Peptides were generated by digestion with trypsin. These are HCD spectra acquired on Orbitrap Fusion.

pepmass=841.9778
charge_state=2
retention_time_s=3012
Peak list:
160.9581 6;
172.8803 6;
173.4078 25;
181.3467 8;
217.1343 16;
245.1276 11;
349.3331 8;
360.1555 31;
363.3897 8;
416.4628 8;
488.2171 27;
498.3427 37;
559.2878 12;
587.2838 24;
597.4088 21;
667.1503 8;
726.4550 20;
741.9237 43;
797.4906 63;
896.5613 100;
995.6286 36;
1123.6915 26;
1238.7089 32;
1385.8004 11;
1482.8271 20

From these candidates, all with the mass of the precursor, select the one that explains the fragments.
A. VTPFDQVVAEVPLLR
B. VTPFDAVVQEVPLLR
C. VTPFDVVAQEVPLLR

A, peptide VTPFDQVVAEVPLLR.

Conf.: 99%
Labelled peaks:
m/z 498.3427: y4
m/z 597.4088: y5 +V
m/z 726.4550: y6 +E
m/z 797.4906: y7 +A
m/z 896.5613: y8 +V
m/z 995.6286: y9 +V
m/z 1123.6915: y10 +Q
m/z 1238.7089: y11 +D
m/z 1385.8004: y12 +F
m/z 1482.8271: y13 +P
m/z 741.9237: y13++
m/z 217.1343: PF-CO internal
m/z 245.1276: PF internal
m/z 360.1555: PFD internal
m/z 488.2171: PFDQ internal
m/z 587.2838: PFDQV internal